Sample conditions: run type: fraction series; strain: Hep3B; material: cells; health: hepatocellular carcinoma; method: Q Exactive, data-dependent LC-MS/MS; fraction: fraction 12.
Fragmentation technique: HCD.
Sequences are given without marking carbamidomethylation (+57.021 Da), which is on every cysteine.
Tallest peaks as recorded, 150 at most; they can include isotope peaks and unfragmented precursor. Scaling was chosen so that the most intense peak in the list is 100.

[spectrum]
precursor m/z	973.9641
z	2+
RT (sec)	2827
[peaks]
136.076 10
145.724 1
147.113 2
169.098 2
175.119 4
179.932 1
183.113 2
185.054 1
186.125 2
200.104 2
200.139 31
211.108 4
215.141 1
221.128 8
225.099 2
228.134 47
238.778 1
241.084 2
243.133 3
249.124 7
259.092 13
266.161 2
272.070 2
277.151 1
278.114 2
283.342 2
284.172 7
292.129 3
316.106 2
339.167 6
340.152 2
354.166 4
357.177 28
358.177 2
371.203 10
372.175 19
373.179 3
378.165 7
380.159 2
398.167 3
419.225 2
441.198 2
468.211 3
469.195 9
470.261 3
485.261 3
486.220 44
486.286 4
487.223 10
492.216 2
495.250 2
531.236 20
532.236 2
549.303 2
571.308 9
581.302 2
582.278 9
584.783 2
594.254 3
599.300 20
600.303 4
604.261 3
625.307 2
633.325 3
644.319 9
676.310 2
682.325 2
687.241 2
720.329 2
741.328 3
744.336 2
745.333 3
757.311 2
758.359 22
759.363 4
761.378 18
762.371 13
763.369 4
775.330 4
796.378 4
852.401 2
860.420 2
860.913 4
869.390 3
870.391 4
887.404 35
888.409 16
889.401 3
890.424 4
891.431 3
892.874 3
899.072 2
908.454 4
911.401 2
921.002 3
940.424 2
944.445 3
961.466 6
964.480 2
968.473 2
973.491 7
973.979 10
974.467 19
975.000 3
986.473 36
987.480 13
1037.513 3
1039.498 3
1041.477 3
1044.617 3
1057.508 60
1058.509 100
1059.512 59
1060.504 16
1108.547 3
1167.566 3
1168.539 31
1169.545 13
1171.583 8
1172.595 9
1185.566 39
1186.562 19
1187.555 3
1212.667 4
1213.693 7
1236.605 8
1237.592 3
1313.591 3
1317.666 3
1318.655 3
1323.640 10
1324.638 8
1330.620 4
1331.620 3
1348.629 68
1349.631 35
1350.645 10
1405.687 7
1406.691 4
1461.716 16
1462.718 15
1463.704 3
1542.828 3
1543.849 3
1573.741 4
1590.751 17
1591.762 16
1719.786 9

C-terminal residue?
The residue is lysine (K).

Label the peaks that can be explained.
147.11,y1
284.17,y2
371.20,y3
531.24,y4
644.32,y5
758.36,y6
887.40,y7
986.47,y8
1057.51,y9
1185.57,y10
1348.63,y11
1461.72,y12
1590.75,y13
1719.79,y14
228.13,b2
357.18,b3
486.22,b4
599.30,b5
762.37,b6
890.42,b7
961.47,b8
266.16,y2-H2O
741.33,y6-NH3
869.39,y7-H2O
1039.50,y9-H2O
1167.57,y10-H2O
1168.54,y10-NH3
1330.62,y11-H2O
1573.74,y13-NH3
211.11,b2-NH3
339.17,b3-H2O
340.15,b3-NH3
468.21,b4-H2O
469.20,b4-NH3
582.28,b5-NH3
745.33,b6-NH3
944.45,b8-NH3
200.14,a2
571.31,a5
200.10,int. QA
215.14,int. LE-CO
225.10,int. SH
241.08,int. EE-H2O
243.13,int. LE
259.09,int. EE
292.13,int. YQ
354.17,int. LEE-H2O
372.18,int. LEE
485.26,int. LEEL
136.08,immonium Y
358.18,b3 iso1
373.18,int. LEE iso1
487.22,b4 iso1
532.24,y4 iso1
600.30,b5 iso1
759.36,y6 iso1
763.37,b6 iso1
888.41,y7 iso1
891.43,b7 iso1
987.48,y8 iso1
1169.55,y10-NH3 iso1
1186.56,y10 iso1
1331.62,y11-H2O iso1
1349.63,y11 iso1
1350.65,y11 iso2
1462.72,y12 iso1
1591.76,y13 iso1

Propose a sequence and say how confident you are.
NLEELYQAVENLCSHK [0.99]

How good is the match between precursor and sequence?
The theoretical m/z is 973.9675, which gives an error of -3.5 ppm.

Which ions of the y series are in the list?
y1, y2, y3, y4, y5, y6, y7, y8, y9, y10, y11, y12, y13 and y14.

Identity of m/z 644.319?
You are looking at y5 at m/z 644.319, which corresponds to the last 5 residues (LCSHK), charge 1+.

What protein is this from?
Cullin-4A (CUL4A, Q13619), residues 82 to 97.